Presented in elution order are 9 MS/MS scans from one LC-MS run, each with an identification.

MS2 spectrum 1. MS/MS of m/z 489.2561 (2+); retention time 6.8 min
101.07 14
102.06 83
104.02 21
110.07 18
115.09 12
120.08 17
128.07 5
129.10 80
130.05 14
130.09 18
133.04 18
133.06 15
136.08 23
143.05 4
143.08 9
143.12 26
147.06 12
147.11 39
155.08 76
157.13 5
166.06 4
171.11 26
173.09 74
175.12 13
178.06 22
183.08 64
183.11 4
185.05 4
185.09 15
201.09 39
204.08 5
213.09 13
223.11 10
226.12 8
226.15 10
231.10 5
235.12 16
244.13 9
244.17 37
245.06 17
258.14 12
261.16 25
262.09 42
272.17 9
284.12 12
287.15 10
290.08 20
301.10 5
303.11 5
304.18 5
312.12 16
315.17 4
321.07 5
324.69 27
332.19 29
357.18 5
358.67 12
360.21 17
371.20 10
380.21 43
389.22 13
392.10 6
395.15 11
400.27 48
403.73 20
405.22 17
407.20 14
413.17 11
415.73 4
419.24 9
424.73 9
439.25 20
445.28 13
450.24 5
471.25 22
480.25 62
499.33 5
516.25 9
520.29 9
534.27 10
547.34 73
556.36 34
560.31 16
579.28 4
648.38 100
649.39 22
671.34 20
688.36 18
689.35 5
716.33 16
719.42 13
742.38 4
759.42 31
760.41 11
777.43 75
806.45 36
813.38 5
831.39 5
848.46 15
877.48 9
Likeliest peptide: EAETFRPK (99%)
Peak identities: 102.06: a1 | 120.08: F immonium | 129.10: y1-H2O | 130.09: y1-NH3 | 147.11: y1 | 173.09: a2 | 183.08: b2-H2O | 201.09: b2 | 213.09: internal-ET-H2O | 226.15: y2-H2O | 231.10: internal-ET | 244.17: y2 | 304.18: internal-FR | 312.12: b3-H2O | 324.69: y5++ | 358.67: b6-H2O++ | 380.21: y6-H2O++ | 389.22: y6++ | 400.27: y3 | 405.22: internal-TFR | 407.20: b7-H2O++ | 413.17: b4-H2O | 415.73: y7-H2O++ | 424.73: y7++ | 480.25: prec-H2O++ | 534.27: internal-ETFR | 547.34: y4 | 648.38: y5 | 716.33: b6-H2O | 759.42: y6-H2O | 777.43: y6 | 813.38: b7-H2O | 831.39: b7 | 848.46: y7

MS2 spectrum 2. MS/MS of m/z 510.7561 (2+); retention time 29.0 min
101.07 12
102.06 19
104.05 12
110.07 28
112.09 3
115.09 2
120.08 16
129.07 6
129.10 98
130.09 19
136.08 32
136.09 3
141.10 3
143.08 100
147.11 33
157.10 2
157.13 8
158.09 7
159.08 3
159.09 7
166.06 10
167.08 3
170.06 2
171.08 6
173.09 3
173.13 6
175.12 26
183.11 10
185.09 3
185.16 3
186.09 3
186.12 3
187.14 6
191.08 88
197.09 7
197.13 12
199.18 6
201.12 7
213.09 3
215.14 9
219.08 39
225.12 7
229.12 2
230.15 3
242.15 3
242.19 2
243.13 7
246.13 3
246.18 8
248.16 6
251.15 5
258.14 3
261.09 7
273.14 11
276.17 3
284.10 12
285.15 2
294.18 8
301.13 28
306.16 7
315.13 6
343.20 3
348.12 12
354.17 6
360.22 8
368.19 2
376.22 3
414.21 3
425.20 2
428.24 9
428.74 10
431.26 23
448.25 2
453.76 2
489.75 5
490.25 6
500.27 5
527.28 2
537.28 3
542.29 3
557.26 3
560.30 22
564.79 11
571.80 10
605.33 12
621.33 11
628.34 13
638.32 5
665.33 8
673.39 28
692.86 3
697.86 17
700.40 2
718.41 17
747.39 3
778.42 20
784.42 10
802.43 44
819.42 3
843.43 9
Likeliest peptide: SMELEANVK (99%)
Peak identities: 102.06: E immonium | 104.05: M immonium | 129.10: y1-H2O | 130.09: y1-NH3 | 147.11: y1 | 191.08: a2 | 219.08: b2 | 246.18: y2 | 285.15: internal-ANV | 315.13: internal-EAN | 343.20: y3-NH3 | 348.12: b3 | 360.22: y3 | 431.26: y4 | 542.29: y5-H2O | 560.30: y5 | 673.39: y6 | 784.42: y7-H2O | 802.43: y7

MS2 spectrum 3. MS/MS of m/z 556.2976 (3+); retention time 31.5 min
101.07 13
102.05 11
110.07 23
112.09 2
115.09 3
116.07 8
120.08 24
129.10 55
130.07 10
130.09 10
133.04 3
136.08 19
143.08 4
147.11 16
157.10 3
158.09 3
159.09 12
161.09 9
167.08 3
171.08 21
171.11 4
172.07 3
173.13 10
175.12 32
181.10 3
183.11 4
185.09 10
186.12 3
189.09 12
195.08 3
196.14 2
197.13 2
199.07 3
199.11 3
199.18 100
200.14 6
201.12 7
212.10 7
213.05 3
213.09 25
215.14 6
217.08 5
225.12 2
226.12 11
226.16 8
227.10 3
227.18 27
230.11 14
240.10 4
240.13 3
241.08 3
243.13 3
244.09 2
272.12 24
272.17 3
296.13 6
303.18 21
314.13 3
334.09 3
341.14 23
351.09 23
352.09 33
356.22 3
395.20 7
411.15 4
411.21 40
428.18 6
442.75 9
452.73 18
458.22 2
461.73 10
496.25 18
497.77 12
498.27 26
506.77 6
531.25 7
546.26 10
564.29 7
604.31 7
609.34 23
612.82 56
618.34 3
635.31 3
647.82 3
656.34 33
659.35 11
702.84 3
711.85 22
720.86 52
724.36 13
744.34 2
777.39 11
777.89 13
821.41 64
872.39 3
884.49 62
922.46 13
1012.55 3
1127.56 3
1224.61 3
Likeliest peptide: LLESPDQPKLNEQR (99%)
Peak identities: 101.07: Q immonium | 102.05: E immonium | 112.09: R-NH3 immonium | 157.10: internal-SP-CO | 158.09: y1-NH3 | 167.08: internal-SP-H2O | 175.12: y1 | 185.09: internal-SP | 189.09: internal-ES-CO | 199.07: internal-ES-H2O | 199.18: a2 | 213.09: internal-PD | 215.14: internal-LE-CO | 217.08: internal-ES | 225.12: internal-LE-H2O | 226.12: internal-QP | 226.16: internal-PK | 227.18: b2 | 243.13: internal-LE | 244.09: internal-DQ | 296.13: internal-ESP-H2O | 303.18: y2 | 314.13: internal-ESP | 341.14: internal-PDQ | 356.22: b3 | 428.18: internal-SPDQ | 442.75: y7++ | 496.25: b9-NH3++ | 497.77: y8-H2O++ | 498.27: y8-NH3++ | 506.77: y8++ | 546.26: y4 | 564.29: y9++ | 604.31: y10-NH3++ | 612.82: y10++ | 618.34: b11++ | 647.82: y11-NH3++ | 656.34: y11++ | 659.35: y5 | 711.85: y12-H2O++ | 720.86: y12++ | 777.39: y13++ | 777.89: y13++ M+1 | 884.49: y7 | 1012.55: y8

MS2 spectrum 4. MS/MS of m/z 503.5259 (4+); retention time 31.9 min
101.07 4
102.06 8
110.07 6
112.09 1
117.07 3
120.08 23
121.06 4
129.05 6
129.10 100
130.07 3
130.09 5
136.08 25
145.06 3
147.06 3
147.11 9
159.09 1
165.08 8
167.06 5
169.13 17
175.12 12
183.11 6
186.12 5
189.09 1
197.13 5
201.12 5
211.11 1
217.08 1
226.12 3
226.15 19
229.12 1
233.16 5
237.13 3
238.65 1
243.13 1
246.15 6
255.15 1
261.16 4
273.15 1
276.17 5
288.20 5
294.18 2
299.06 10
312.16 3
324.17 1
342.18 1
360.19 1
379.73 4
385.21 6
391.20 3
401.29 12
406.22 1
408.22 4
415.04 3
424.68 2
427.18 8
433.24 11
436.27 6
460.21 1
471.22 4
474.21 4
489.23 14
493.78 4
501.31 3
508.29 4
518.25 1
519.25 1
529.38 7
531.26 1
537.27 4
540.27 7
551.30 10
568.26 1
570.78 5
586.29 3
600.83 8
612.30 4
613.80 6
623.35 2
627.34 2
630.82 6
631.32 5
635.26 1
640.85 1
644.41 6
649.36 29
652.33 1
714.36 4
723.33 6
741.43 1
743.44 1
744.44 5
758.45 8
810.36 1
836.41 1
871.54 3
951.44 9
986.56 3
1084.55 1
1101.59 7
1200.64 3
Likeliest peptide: SGKSEPKPVDDINDKIIR (99%)
Peak identities: 102.06: E immonium | 112.09: R-NH3 immonium | 117.07: a2 | 145.06: b2 | 175.12: y1 | 255.15: b3-H2O | 273.15: b3 | 288.20: y2 | 312.16: internal-PVD | 342.18: b4-H2O | 360.19: b4 | 379.73: y6++ | 401.29: y3 | 406.22: b8++ | 427.18: internal-PVDD | 433.24: y11+++ | 436.27: y7++ | 471.22: b5-H2O | 489.23: b5 | 493.78: y8++ | 508.29: y13+++ | 529.38: y4 | 551.30: y9++ | 570.78: b11++ | 586.29: b6 | 600.83: y10++ | 640.85: y11-NH3++ | 644.41: y5 | 649.36: y11++ | 652.33: internal-PKPVDD | 741.43: y6-NH3 | 758.45: y6 | 871.54: y7 | 986.56: y8 | 1084.55: y9-NH3 | 1101.59: y9

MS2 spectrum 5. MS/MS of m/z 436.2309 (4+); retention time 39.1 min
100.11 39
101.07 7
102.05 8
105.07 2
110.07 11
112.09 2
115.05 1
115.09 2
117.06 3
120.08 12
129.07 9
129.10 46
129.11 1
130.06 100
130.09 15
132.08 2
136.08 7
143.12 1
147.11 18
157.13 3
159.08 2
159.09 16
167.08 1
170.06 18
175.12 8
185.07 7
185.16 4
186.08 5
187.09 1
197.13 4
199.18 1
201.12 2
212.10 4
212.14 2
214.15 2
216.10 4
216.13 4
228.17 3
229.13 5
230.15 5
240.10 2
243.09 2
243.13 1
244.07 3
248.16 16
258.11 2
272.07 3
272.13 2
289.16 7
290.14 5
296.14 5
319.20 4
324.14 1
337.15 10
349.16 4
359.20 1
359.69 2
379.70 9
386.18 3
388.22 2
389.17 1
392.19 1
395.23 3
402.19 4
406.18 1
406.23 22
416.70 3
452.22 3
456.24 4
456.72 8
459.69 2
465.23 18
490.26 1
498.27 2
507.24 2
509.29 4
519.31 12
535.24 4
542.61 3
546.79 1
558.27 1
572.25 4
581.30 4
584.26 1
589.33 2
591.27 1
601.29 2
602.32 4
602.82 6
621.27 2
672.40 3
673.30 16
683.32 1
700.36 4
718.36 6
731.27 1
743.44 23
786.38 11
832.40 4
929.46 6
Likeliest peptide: VKSQEQIPNHWFTK (99%)
Peak identities: 101.07: Q immonium | 102.05: E immonium | 110.07: H immonium | 120.08: F immonium | 129.10: y1-H2O | 130.09: y1-NH3 | 147.11: y1 | 159.09: W immonium | 228.17: b2 | 230.15: y2-H2O | 248.16: y2 | 349.16: internal-PNH | 359.69: y5++ | 395.23: y3 | 416.70: y6++ | 456.72: y7-NH3++ | 465.23: y7++ | 535.24: internal-PNHW | 581.30: y4 | 683.32: b6-NH3 | 700.36: b6 | 718.36: y5 | 832.40: y6 | 929.46: y7

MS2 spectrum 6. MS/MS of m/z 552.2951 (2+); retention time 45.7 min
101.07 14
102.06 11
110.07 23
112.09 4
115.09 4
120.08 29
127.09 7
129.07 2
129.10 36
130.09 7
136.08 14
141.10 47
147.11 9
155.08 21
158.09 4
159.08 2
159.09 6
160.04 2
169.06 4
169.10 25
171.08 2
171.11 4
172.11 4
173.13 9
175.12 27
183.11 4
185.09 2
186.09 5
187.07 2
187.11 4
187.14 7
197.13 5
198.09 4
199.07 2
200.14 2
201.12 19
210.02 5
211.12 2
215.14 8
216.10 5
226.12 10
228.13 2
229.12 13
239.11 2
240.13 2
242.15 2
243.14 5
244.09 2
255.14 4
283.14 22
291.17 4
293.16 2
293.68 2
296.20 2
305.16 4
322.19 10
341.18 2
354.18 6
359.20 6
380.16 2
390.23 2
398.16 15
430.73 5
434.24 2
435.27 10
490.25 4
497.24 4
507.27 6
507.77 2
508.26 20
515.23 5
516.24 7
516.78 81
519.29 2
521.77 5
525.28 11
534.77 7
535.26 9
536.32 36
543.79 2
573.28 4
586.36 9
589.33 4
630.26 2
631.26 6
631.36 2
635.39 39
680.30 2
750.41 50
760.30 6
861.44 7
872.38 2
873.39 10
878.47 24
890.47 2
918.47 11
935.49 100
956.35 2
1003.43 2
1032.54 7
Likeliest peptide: APGQDVTLFR (99%)
Peak identities: 101.07: Q immonium | 112.09: R-NH3 immonium | 120.08: F immonium | 127.09: internal-PG-CO | 141.10: a2 | 155.08: internal-PG | 158.09: y1-NH3 | 169.10: b2 | 173.13: internal-VT-CO | 175.12: y1 | 183.11: internal-VT-H2O | 186.09: internal-GQ | 187.14: internal-TL-CO | 197.13: internal-TL-H2O | 201.12: internal-VT | 215.14: internal-TL | 216.10: internal-QD-CO | 226.12: b3 | 244.09: internal-QD | 283.14: internal-PGQ | 305.16: y2-NH3 | 322.19: y2 | 354.18: b4 | 430.73: y7-H2O++ | 435.27: y3 | 497.24: internal-PGQDV | 507.77: y9-H2O++ | 508.26: y9-NH3++ | 516.78: y9++ | 519.29: y4-NH3 | 536.32: y4 | 543.79: prec-NH3++ | 635.39: y5 | 750.41: y6 | 861.44: y7-NH3 | 878.47: y7 | 918.47: y8-NH3 | 935.49: y8 | 1032.54: y9

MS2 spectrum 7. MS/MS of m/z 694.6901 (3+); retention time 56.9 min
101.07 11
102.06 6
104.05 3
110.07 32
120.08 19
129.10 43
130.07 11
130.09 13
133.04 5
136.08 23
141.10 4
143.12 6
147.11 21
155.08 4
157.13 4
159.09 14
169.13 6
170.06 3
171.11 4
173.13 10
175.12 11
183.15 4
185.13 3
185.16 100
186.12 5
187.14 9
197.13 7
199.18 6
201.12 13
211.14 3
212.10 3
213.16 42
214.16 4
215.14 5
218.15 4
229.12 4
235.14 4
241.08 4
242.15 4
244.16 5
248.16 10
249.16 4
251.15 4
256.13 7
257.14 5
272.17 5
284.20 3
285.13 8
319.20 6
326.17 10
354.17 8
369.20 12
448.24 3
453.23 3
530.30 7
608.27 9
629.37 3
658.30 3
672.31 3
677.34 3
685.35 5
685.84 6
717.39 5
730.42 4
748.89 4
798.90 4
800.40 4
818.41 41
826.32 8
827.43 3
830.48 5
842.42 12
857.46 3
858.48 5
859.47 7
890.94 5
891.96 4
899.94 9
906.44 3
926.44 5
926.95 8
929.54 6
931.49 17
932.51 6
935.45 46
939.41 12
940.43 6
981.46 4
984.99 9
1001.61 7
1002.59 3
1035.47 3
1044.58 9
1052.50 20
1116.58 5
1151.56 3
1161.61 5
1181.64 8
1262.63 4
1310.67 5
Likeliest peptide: IVADSTNAEHLLPIC(cam)EATK (99%)
Peak identities: 102.06: E immonium | 110.07: H immonium | 129.10: y1-H2O | 130.09: y1-NH3 | 133.04: C(cam) immonium | 143.12: internal-VA-CO | 147.11: y1 | 171.11: internal-VA | 183.15: internal-LP-CO | 185.16: a2 | 211.14: internal-LP | 213.16: b2 | 214.16: b2 M+1 | 248.16: y2 | 251.15: internal-HL | 284.20: b3 | 319.20: y3 | 448.24: y4 | 608.27: y5 | 798.90: y14++ | 800.40: y7-H2O | 818.41: y7 | 842.42: y15++ | 890.94: y16-H2O++ | 899.94: y16++ | 926.44: y17-H2O++ | 926.95: y17-NH3++ | 931.49: y8 | 935.45: y17++ | 984.99: y18++ | 1044.58: y9 | 1151.56: b11 | 1181.64: y10 | 1310.67: y11

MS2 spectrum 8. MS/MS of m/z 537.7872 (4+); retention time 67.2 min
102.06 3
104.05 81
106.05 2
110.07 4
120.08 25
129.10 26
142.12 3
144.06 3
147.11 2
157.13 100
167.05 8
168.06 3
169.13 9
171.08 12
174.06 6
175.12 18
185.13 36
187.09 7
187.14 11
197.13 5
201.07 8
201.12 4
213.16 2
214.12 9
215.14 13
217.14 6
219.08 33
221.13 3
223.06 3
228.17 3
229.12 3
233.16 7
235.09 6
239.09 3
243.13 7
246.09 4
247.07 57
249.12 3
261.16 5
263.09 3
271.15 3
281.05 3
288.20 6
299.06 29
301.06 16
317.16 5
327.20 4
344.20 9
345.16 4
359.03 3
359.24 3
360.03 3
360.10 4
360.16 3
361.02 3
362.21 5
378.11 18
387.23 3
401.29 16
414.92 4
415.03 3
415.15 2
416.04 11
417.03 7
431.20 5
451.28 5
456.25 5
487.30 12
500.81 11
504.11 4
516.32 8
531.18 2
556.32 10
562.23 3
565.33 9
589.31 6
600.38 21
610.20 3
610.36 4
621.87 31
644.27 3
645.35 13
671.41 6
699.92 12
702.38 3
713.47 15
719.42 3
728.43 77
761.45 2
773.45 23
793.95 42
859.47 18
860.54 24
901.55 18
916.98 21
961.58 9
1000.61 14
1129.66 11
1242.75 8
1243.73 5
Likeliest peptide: ALMDMMGGVLEVKKEDILR (99%)
Peak identities: 102.06: E immonium | 104.05: M immonium | 157.13: a2 | 175.12: y1 | 185.13: b2 | 201.12: internal-EV-CO | 213.16: internal-VL | 214.12: internal-GGV | 215.14: internal-LE-CO | 219.08: internal-MD-CO | 228.17: internal-VK | 229.12: internal-EV | 235.09: internal-MM-CO | 243.13: internal-LE | 246.09: internal-MGG | 247.07: internal-MD | 263.09: internal-MM | 288.20: y2 | 327.20: internal-GGVL | 345.16: internal-MGGV | 360.16: internal-LMD | 378.11: internal-MDM | 387.23: y6++ | 401.29: y3 | 414.92: y10+++ | 431.20: b4 | 451.28: y7++ | 500.81: y8++ | 516.32: y4 | 556.32: y9-H2O++ | 562.23: b5 | 565.33: y9++ | 621.87: y10++ | 645.35: y5 | 671.41: y11++ | 699.92: y12++ | 719.42: y13-H2O++ | 728.43: y13++ | 773.45: y6 | 793.95: y14++ | 859.47: y15++ | 901.55: y7 | 916.98: y16++ | 1000.61: y8 | 1129.66: y9 | 1242.75: y10

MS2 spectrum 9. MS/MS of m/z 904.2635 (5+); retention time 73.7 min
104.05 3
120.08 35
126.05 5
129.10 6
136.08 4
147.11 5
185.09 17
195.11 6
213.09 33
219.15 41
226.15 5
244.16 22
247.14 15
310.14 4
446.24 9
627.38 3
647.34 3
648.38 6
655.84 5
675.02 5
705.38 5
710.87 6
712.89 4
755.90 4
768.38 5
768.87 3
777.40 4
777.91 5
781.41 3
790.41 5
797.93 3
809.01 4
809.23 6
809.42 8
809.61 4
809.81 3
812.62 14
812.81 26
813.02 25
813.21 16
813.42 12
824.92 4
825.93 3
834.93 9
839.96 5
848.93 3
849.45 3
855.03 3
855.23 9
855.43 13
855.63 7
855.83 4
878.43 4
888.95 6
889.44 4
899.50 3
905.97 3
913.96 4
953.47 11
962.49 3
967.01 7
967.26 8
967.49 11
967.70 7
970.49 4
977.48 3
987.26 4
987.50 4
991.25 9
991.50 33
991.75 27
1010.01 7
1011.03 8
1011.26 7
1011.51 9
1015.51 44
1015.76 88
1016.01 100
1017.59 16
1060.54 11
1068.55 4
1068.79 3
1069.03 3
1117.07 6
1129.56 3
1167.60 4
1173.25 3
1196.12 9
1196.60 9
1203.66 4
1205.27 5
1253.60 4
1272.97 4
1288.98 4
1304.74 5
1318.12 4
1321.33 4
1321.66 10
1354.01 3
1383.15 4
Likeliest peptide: VFPDPPPSIRPPPVEKEEDGTLTIEQLDSLRDQFLDMAPK (90%)
Peak identities: 104.05: M immonium | 120.08: F immonium | 129.10: y1-H2O | 147.11: y1 | 219.15: a2 | 226.15: y2-H2O | 244.16: y2 | 247.14: b2 | 310.14: internal-PDP | 446.24: y4 | 648.38: internal-PPPSIR | 710.87: y12++ | 768.38: y13++ | 824.92: y14++ | 855.03: y38^5 | 855.23: y38^5 M+1 | 855.43: y38^5 M+2 | 855.63: y38^5 M+3 | 888.95: y15++ | 953.47: y16++ | 1010.01: y17++ | 1060.54: y18++ | 1117.07: y19++ | 1167.60: y20++ | 1196.12: y21++ | 1203.66: b11 | 1288.98: y34+++ | 1318.12: y23++ | 1321.33: y35+++ | 1321.66: y35+++ M+1

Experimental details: The sample comes from Homo sapiens. Sample conditions: material: ejaculated spermatozoa. The peptides result from digestion with trypsin. How were the ions fragmented? By HCD.